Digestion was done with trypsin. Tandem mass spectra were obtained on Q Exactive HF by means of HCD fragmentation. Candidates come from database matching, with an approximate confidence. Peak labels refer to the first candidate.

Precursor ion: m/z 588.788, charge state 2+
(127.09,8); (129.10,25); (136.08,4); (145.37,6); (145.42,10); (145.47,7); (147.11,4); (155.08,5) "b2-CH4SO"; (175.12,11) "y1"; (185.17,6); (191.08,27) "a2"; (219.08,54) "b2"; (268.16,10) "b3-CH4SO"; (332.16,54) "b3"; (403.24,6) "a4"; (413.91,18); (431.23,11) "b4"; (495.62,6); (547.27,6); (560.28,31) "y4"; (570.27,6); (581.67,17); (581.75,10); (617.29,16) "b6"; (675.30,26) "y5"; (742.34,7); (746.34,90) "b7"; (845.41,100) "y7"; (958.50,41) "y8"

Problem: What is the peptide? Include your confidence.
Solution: M[Oxidation]ALVADEQQR - secure, 99%

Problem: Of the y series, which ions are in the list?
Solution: y1, y4, y5, y7 and y8.

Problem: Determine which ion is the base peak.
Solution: At m/z 845.41: y7, corresponding to the last 7 residues (VADEQQR), charge 1+.